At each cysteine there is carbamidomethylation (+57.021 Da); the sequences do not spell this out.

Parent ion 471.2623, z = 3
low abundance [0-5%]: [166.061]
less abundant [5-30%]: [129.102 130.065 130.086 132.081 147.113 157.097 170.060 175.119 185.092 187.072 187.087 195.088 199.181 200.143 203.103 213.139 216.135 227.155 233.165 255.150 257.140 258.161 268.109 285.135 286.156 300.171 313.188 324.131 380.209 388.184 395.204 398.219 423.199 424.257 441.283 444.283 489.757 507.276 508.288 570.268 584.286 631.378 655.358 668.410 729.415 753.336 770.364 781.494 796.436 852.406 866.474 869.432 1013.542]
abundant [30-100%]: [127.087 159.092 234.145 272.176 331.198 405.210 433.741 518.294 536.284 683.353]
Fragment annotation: 129.102: y(1)-H2O; 130.086: y(1)-NH3; 147.113: y(1); 157.097: y(3)-H2O++; 159.092: Imm-W; 185.092: int(PS); 187.072: int(GE); 195.088: int(HG); 216.135: y(2)-H2O; 234.145: y(2); 257.140: int(FH-CO); 258.161: a(2); 272.176: y(5)++; 285.135: int(FH); 286.156: b(2); 300.171: int(WI); 313.188: y(3)-H2O; 324.131: int(HGE); 331.198: y(3); 398.219: int(IFH); 423.199: int(HGEV); 433.741: y(8)++; 444.283: y(4); 507.276: y(9)++; 729.415: y(7); 866.474: y(8); 869.432: b(7); 1013.542: y(9)
Proposed sequence: VWIFHGEVLPSK
Certainty: very high, 98%
Calculated monoisotopic mass: 1410.7660 Da | Mass error: -0.6 ppm | Bonds covered: 9 of 11 | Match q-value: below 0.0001 | Source protein: Small ribosomal subunit protein uS3 (rpsC, Q8RIG1) | Position in protein: 202-213 | Order not shown by the fragments: V1-W2, G6-E7
Likely also present: KVVNLGGILITER/3 at m/z 471.29, with 175.119: y(1); 405.210: y(3); 441.283: b(4); 518.294: y(4); 631.378: y(5); 668.410: b(7); 781.494: b(8)

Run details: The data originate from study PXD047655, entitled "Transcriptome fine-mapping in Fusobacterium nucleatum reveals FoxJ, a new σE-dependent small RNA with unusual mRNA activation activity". The analysed material came from Fusobacterium nucleatum subsp. nucleatum ATCC 23726. Experimental condition: strain: ATCC 23726; material: cells; genome: NZ_CP028109.1. Peptides were produced with trypsin as the protease. Spectra from Orbitrap Fusion, fragmentation method HCD.